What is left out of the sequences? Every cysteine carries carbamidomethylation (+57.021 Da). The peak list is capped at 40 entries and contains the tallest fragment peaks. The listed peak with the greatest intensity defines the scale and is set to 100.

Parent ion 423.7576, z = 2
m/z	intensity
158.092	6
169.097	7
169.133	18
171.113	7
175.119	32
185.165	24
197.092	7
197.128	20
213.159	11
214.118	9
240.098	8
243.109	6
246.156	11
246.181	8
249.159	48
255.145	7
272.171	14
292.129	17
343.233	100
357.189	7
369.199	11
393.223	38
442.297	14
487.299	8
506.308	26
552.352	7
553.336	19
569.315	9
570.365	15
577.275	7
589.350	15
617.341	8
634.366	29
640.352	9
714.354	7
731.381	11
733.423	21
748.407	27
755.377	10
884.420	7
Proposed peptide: LYQVPVK
ID confidence: 99%
Molecular formula: C41H67N9O10 | Calculated mass: 845.5011 Da | Precursor mass error: -0.5 ppm | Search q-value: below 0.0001 | Protein: LysM domain/M23/M37 peptidase (SPO2686, Q5LQ10) | Organism: Ruegeria pomeroyi | Order taken from the database: V6-K7
Labelled peaks: 246.181: y2; 249.159: a2; 343.233: y3; 442.297: y4; 553.336: y5-NH3; 570.365: y5; 733.423: y6
Apparently also in the isolation window: VLVAEDASLGHR [z=3] - 175.119: y1; 213.159: b2; 369.199: y3; 569.315: y5; 640.352: y6; 755.377: y7; 884.420: y8

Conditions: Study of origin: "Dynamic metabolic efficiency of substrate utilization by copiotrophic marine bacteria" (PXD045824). Species listed for the study: Alteromonas macleodii and Ruegeria pomeroyi DSS-3. Sample details: strain: DSS-3; material: cells; medium: acetate. The proteins were cleaved with trypsin. The data come from Orbitrap Fusion.